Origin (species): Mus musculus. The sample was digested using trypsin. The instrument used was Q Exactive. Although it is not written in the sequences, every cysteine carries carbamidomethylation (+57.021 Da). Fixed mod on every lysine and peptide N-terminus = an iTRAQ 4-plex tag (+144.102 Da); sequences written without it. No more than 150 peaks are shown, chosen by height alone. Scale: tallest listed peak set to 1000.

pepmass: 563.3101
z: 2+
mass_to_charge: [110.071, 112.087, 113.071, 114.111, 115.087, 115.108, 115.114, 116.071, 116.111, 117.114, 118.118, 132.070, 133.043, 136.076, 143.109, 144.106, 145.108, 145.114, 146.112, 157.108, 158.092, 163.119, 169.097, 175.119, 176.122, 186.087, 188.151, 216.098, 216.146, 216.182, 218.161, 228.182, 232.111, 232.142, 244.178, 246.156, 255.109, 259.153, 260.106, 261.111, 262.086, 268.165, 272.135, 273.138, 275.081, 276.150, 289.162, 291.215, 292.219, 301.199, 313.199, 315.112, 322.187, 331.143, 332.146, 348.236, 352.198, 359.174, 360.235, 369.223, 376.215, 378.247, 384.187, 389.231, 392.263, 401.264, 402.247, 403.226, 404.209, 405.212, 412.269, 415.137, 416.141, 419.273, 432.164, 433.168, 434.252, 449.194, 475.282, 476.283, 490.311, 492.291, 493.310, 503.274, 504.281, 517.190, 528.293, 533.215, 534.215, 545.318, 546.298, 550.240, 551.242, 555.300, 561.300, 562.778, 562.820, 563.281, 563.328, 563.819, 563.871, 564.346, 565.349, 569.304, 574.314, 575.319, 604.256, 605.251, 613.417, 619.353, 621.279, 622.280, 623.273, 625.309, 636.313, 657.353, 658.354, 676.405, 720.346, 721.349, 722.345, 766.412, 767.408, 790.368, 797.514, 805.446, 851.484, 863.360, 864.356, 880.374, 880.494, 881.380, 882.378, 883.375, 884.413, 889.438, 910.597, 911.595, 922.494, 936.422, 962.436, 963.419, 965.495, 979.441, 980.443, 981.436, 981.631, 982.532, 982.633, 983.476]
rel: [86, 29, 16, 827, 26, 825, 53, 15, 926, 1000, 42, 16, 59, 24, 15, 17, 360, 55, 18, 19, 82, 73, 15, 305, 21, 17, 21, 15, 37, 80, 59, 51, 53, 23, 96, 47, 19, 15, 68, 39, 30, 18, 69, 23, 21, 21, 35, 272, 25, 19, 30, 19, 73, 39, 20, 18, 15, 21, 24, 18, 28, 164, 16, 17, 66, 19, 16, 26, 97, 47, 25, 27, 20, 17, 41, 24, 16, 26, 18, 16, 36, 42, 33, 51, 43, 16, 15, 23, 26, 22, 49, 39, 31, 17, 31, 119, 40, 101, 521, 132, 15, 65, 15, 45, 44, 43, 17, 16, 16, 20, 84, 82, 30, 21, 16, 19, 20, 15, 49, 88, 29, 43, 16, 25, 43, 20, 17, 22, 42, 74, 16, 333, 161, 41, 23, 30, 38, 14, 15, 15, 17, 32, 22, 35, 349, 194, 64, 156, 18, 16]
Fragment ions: y1+ 291.215, y2+ 419.273, y3+ 490.311, y4+ 619.353, b1+ 232.142, b4+ 636.313, y2-H2O+ 401.264, y2-NH3+ 402.247, whole tag 145.108, tag reporter 114.111, tag reporter 115.108, tag reporter 115.114, tag reporter 116.111, tag reporter 117.114, tag reporter isotope 118.118, whole tag isotope 146.112, y1+ isotope 292.219
Interpretation: SQFEAQK (confidence 0.90)
Share of listed intensity explained: 40% | Cleavages seen: 5 of 6 | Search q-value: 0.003